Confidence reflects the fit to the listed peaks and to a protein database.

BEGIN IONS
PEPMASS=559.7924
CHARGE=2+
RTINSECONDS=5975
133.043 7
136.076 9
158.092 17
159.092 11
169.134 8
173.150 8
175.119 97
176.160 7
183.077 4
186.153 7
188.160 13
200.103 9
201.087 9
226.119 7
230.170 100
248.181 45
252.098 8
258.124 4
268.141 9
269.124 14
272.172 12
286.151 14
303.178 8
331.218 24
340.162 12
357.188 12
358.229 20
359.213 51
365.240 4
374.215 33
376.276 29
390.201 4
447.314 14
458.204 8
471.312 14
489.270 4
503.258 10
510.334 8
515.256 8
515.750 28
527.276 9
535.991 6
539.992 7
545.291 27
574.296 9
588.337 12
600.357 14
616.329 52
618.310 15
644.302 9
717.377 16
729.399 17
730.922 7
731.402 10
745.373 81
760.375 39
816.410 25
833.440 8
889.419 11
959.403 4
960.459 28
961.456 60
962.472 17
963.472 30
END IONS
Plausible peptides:
* [TMT6plex]-EWAEAQR (confidence 0.99)
Elemental formula: C46[13C]4H76N13[15N]O15 | Precursor mass error: -1.5 ppm | Bond coverage: 6 of 6 | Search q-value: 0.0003 | Protein match: Laminin subunit alpha-3 (LAMA3, Q16787) | Location: 1969-1975 | Observed mass: 1117.570 Da | Order taken from the database: none
Marked peaks: y1-NH3 = 158.092; Imm-W = 159.092; y1 = 175.119; internal AE-H2O = 183.077; internal AQ = 200.103; internal AE = 201.087; tag ion = 230.170; internal WA = 258.124; y2-NH3 = 286.151; y2 = 303.178; a1 = 331.218; y3-NH3 = 357.188; b1 = 359.213; y3 = 374.215; internal WAEA = 458.204; y4 = 503.258; b2 = 545.291; y5 = 574.296; a3 = 588.337; b3 = 616.329; a4 = 717.377; b4 = 745.373; y6 = 760.375; b5 = 816.410

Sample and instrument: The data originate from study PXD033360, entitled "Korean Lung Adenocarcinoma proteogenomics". The sample was sourced from Homo sapiens. Experimental condition: material: lung tissue; clinical group: never-smoker lung adenocarcinoma without EGFR or ALK alteration; extract: tryptic peptides, high-pH reversed-phase fraction, global proteome; fraction: 21. The digestion used trypsin. Instrument = Q Exactive; fragmentation = HCD.